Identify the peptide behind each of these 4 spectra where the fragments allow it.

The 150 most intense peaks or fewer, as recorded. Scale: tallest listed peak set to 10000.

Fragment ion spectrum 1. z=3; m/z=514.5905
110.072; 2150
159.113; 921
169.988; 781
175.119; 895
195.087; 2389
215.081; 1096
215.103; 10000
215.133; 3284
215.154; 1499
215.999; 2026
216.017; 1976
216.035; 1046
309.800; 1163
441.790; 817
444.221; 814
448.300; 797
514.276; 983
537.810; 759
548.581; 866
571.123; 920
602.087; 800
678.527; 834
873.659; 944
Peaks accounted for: no ion series assigned
Rank 1: no reliable match
Neutral mass: 1540.750 Da

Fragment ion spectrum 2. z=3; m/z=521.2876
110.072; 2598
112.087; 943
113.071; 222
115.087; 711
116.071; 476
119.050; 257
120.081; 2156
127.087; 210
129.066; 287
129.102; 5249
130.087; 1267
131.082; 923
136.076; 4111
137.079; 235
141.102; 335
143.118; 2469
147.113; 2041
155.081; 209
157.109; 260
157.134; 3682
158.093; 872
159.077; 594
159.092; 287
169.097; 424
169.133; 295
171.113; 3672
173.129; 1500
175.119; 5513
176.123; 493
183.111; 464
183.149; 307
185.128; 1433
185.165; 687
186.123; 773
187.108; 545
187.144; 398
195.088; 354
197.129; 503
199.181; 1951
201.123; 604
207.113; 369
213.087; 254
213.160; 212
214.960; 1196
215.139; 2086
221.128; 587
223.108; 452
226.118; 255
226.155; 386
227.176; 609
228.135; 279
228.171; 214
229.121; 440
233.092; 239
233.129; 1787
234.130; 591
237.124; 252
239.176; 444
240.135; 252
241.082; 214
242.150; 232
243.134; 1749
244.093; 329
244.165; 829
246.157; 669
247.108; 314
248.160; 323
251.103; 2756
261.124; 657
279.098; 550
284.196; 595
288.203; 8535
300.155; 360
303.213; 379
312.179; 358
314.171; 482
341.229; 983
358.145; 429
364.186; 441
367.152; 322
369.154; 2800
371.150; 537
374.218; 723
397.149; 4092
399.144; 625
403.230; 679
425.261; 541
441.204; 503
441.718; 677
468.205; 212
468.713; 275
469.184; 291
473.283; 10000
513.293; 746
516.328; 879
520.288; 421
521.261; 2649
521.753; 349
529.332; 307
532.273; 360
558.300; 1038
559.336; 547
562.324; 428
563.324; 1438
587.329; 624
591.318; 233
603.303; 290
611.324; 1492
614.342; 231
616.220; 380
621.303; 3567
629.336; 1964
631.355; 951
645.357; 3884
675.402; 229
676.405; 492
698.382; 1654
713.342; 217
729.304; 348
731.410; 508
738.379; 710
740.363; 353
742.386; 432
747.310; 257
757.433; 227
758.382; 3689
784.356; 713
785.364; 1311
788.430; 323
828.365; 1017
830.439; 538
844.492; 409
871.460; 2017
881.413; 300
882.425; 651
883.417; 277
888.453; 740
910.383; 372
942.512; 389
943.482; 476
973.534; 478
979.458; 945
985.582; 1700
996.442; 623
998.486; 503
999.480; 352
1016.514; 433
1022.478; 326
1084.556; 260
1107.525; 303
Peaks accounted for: no ion series assigned
Rank 1: no reliable match
Neutral mass: 1560.841 Da

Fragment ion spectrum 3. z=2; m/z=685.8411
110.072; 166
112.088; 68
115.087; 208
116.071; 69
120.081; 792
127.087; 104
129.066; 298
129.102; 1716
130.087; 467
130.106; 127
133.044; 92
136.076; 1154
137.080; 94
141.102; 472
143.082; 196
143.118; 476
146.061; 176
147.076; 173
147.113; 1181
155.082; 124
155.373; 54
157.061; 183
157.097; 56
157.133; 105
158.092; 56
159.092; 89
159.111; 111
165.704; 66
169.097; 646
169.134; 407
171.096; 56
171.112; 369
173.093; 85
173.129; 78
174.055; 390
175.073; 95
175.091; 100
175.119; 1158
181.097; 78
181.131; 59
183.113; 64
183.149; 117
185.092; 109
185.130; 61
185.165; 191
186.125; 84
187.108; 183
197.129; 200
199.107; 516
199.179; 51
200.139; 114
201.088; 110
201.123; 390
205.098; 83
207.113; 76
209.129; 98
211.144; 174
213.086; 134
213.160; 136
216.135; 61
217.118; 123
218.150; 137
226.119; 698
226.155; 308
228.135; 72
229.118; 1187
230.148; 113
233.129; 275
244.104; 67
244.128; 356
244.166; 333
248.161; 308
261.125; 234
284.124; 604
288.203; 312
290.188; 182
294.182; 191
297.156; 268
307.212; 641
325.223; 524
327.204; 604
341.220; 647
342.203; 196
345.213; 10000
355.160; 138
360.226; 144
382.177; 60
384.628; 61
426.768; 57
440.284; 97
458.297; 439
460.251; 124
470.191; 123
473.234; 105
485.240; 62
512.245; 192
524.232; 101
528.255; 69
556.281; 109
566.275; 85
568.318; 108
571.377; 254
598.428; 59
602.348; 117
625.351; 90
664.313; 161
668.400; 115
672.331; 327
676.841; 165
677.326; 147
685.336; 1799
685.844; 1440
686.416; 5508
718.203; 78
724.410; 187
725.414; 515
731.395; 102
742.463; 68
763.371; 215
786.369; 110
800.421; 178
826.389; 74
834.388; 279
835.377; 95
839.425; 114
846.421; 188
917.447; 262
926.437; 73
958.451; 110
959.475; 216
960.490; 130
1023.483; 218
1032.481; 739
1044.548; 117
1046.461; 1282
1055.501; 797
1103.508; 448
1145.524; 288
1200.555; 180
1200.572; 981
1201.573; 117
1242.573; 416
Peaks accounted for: y1-H2O (129.102) | y1-NH3 (130.087) | y1-H2O+i (130.106) | a2 (143.118) | y1 (147.113) | b2 (171.112) | y2-H2O (200.139) | y2-NH3 (201.123) | y2 (218.150) | y4 (360.226) | y6 (602.348) | p-H2O²⁺ (676.841) | p-NH3²⁺ (677.326) | p²⁺ (685.844) | y7 (731.395) | y8 (846.421) | y9 (917.447) | y10 (1032.481) | y11 (1103.508) | y12 (1200.572) | y12+i (1201.573)
Rank 1: GLPADADELEAAAK, high
Molecular formula: C58H95N15O23 | Precursor error: -3.6 ppm | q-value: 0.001 | Neutral mass: 1369.668 Da

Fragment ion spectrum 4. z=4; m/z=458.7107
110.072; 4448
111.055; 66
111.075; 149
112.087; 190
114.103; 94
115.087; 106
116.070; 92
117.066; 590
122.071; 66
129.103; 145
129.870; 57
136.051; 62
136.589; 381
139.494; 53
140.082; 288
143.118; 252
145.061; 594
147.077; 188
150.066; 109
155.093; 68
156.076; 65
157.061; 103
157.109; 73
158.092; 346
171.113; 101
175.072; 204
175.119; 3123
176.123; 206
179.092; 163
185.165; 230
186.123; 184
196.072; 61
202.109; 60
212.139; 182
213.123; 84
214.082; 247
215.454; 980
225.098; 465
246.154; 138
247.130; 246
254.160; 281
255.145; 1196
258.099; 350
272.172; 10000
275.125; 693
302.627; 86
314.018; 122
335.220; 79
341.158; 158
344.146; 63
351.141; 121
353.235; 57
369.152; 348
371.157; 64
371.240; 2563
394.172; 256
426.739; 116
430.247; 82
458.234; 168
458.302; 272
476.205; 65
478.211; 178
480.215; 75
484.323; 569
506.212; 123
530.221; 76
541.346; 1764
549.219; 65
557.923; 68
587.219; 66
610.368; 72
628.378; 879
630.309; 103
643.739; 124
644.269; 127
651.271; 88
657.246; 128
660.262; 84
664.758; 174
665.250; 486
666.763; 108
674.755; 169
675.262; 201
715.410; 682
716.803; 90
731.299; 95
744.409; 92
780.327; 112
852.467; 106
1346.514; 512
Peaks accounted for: immonium R-NH3 (112.087) | a2 (115.087) | int. GS-CO (117.066) | y2²⁺ (136.589) | int. GS (145.061) | int. SS-CO (147.077) | int. SS-H2O (157.061) | y1-H2O (157.109) | y1-NH3 (158.092) | int. SS (175.072) | y1 (175.119) | y1+i (176.123) | y3²⁺ (186.123) | y2-H2O (254.160) | y2-NH3 (255.145) | y2 (272.172) | y3 (371.240)
Rank 1: AAM[Oxidation]PQQSENAADGSSVPR, low
Neutral mass: 1830.814 Da

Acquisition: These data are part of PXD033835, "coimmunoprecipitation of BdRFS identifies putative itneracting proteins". Material from Brachypodium distachyon was analysed. The digesting enzyme was trypsin. Mass spectrometer used: Q Exactive HF. Fragment peaks have been charge-reduced to 1+ wherever their charge could be determined.